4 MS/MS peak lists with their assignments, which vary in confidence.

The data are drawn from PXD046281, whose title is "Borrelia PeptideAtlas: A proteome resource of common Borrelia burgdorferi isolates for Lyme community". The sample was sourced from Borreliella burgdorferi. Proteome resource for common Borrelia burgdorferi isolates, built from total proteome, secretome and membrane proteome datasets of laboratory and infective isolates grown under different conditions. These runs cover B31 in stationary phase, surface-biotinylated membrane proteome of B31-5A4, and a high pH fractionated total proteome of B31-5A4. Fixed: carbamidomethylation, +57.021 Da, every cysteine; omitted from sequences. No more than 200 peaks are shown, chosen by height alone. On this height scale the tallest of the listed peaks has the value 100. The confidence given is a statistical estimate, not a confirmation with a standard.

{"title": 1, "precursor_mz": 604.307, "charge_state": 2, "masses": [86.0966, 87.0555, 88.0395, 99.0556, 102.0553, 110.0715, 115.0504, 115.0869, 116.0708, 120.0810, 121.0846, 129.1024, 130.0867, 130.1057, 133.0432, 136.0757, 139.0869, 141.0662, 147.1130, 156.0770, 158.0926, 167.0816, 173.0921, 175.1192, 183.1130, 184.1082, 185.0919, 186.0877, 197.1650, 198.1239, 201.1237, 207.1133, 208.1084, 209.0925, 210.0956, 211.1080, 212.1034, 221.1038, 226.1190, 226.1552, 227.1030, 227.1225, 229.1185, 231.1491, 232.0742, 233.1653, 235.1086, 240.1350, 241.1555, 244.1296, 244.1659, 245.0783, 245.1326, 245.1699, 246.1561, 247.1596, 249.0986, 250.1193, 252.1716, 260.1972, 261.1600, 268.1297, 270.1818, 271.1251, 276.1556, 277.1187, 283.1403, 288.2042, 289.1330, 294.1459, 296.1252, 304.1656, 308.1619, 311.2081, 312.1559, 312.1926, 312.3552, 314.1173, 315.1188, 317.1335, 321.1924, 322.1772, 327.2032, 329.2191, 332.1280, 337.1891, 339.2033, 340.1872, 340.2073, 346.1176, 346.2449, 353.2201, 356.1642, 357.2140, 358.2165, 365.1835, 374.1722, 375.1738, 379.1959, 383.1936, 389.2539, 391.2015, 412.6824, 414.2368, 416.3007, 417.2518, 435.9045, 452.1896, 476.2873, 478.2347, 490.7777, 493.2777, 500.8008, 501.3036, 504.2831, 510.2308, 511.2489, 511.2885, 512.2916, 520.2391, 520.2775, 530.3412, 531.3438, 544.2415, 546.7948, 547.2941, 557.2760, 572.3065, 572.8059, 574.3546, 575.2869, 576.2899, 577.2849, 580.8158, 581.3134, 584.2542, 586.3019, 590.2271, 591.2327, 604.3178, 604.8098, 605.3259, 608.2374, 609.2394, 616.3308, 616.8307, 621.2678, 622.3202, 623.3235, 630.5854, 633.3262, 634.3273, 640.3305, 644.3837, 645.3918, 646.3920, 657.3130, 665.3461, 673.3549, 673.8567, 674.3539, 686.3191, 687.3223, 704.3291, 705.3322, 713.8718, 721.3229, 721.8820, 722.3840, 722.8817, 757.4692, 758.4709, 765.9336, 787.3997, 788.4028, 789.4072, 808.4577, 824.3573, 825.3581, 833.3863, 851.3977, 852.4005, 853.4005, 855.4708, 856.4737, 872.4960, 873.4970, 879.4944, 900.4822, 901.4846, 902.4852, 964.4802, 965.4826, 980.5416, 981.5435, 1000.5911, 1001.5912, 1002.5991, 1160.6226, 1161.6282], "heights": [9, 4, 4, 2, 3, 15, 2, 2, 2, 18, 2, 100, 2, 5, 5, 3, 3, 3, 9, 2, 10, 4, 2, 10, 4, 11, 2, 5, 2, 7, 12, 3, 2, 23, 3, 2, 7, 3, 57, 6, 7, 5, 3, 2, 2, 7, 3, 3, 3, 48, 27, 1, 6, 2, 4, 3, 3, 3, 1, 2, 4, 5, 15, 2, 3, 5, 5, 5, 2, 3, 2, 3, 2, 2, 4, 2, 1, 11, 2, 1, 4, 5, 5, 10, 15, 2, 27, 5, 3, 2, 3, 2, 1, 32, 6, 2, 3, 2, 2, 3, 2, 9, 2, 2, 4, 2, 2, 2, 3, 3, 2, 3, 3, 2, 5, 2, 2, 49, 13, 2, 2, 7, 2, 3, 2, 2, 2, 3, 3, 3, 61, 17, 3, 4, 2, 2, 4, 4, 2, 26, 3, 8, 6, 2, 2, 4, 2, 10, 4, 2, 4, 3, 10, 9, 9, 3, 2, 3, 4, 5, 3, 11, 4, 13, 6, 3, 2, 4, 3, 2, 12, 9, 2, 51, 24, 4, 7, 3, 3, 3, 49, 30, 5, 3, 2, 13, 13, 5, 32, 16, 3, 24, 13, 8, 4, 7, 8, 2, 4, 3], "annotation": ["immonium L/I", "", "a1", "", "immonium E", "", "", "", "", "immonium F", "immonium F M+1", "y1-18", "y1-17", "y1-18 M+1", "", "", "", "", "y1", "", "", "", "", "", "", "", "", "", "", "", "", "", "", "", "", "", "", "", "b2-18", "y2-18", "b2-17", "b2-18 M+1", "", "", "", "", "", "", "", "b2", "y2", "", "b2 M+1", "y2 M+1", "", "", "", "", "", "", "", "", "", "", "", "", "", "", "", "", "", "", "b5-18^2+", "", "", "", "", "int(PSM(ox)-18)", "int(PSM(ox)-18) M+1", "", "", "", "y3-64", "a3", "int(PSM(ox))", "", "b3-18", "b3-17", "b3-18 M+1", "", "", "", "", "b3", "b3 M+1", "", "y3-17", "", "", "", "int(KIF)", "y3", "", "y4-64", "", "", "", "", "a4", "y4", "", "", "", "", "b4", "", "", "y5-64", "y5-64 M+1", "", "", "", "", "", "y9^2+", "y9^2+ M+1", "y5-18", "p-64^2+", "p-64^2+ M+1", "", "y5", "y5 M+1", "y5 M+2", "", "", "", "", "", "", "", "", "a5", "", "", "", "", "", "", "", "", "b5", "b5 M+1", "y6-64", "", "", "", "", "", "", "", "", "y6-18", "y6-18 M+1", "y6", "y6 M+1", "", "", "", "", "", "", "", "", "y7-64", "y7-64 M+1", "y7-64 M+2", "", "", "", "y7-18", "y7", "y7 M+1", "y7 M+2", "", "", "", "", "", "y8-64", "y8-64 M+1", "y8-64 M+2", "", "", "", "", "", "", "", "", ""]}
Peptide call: DKIFEPSM(ox)PK - confident
Cleavages seen: 9 of 9

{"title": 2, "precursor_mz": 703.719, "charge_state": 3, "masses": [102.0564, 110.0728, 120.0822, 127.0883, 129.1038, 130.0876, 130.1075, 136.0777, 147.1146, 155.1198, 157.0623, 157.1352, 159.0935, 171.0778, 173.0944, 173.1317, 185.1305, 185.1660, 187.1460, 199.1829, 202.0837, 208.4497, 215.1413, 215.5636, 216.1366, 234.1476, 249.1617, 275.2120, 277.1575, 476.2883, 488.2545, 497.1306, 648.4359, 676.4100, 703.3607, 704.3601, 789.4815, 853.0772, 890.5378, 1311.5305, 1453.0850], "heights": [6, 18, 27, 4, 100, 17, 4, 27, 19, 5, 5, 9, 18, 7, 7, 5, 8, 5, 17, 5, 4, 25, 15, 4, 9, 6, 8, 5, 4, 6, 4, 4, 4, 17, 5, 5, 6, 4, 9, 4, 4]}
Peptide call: no confident match

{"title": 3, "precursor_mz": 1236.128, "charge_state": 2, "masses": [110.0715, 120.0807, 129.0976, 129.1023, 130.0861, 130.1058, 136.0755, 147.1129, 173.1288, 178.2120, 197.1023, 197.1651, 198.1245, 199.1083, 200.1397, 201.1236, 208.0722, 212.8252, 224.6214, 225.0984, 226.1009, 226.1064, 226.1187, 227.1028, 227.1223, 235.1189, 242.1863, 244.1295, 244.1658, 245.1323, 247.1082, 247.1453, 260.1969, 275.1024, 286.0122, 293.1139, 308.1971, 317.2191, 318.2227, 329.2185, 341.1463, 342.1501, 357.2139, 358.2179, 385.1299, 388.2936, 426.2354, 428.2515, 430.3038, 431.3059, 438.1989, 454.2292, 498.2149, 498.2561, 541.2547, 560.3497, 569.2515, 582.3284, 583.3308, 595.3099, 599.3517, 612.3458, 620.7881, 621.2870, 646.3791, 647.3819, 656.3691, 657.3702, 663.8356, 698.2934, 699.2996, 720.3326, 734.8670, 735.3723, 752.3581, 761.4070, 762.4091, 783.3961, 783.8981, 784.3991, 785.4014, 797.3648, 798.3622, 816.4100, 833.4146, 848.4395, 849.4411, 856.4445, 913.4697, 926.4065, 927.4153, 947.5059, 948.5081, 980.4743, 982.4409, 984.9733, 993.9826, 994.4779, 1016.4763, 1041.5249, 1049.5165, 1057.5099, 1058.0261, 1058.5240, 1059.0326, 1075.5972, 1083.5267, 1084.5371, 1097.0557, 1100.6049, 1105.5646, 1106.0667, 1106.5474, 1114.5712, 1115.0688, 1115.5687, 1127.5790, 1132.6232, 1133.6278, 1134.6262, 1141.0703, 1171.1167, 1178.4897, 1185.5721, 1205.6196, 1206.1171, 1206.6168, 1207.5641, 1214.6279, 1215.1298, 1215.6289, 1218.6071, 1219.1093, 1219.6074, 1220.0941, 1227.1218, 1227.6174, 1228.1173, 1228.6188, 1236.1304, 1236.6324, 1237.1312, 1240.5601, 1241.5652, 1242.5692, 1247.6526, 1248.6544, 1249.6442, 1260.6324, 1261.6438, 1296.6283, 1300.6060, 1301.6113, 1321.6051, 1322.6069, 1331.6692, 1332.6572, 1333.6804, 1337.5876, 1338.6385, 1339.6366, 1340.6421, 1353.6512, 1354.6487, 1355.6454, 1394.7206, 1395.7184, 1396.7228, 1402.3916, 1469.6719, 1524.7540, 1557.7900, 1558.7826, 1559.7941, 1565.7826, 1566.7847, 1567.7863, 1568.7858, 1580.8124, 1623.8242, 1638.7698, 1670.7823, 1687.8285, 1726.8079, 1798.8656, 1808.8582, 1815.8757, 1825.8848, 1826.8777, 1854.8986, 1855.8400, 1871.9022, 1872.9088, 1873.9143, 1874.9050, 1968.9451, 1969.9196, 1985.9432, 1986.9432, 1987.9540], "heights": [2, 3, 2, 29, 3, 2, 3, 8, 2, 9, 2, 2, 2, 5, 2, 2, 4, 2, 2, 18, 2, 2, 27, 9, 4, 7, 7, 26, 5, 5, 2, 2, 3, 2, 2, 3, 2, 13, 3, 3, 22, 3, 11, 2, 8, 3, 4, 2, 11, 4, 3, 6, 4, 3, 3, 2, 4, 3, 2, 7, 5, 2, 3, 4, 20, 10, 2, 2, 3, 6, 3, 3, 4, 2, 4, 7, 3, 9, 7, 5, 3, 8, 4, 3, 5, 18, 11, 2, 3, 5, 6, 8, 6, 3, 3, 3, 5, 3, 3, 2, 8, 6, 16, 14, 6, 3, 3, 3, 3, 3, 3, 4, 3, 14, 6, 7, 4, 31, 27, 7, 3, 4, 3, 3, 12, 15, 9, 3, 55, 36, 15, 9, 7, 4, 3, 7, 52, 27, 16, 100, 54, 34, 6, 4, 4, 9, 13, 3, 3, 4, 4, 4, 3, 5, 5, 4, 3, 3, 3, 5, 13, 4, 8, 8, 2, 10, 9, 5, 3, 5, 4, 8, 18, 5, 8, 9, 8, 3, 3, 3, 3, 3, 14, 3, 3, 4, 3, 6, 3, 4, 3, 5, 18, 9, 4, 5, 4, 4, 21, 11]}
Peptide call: unassigned

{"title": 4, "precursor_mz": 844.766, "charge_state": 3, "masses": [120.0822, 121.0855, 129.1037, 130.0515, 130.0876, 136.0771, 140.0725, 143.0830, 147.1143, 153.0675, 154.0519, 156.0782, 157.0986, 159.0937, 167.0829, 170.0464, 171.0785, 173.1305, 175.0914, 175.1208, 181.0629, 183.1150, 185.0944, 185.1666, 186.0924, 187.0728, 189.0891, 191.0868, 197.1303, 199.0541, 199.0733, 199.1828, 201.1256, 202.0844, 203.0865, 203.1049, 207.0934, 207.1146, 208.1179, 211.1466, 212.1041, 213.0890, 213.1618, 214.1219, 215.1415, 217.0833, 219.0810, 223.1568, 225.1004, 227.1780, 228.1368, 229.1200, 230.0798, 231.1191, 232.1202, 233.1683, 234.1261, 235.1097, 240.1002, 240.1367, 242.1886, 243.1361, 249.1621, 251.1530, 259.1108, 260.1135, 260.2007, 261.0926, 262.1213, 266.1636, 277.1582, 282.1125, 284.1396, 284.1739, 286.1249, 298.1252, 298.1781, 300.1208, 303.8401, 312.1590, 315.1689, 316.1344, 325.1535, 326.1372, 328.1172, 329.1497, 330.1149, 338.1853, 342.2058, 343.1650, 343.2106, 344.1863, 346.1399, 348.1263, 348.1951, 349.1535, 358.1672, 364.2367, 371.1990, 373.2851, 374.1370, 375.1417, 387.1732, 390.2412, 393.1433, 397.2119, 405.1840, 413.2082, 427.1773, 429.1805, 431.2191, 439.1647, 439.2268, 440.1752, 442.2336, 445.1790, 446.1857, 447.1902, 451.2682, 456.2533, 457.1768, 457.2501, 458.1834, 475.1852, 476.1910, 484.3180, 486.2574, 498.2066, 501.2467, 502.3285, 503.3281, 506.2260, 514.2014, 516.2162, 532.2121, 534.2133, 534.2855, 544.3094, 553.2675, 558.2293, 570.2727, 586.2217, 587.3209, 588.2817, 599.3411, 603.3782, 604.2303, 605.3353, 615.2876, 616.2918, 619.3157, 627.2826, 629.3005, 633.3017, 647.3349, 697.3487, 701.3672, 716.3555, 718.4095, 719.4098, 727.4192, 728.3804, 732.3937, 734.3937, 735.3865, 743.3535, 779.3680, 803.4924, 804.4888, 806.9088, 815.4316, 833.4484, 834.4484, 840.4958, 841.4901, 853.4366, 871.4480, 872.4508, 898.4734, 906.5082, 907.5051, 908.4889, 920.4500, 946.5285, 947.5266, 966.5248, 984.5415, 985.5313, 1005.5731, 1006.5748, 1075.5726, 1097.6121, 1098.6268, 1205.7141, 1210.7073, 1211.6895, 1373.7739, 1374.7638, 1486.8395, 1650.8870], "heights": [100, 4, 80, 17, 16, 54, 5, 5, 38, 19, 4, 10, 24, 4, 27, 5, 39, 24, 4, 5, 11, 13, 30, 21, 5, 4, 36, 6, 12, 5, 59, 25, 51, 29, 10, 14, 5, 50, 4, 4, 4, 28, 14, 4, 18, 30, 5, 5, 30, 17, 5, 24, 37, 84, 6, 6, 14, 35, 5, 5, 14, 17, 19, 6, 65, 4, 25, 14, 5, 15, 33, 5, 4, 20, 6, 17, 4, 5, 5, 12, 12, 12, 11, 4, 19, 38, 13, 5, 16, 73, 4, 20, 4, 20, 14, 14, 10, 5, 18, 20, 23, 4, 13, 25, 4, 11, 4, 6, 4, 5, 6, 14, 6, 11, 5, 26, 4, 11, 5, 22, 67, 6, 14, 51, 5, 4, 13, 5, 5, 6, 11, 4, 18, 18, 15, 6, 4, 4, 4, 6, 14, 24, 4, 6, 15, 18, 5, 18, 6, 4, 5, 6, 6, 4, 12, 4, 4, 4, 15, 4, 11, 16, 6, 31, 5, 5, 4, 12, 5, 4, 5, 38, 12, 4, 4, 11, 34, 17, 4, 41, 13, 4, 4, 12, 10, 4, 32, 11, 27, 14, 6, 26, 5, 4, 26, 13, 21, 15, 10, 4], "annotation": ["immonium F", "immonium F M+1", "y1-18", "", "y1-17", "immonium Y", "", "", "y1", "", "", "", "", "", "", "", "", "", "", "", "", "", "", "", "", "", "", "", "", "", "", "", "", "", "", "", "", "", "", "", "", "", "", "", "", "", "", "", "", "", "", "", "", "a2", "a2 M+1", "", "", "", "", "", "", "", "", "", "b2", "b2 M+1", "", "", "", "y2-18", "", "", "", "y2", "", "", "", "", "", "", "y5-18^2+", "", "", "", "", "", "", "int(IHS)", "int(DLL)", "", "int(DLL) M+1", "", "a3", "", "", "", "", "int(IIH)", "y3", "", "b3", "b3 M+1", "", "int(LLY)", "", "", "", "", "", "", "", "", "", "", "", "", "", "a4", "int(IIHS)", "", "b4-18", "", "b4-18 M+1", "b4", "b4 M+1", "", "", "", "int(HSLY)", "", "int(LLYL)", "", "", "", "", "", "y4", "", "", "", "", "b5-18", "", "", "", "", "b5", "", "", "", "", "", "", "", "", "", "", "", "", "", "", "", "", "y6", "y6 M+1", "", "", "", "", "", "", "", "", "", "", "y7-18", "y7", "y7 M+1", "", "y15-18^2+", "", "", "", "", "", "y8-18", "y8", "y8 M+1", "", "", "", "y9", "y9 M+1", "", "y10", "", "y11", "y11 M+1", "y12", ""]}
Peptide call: (pyro)-QFDTEVN(deam)DLLYLIIHSLYSHK - tentative or (pyro)-QFDTEVNDLLYLIIHSLYSHK as its M+1 isotope - tentative
The 1 Da shift has two readings: isotope or deamidation.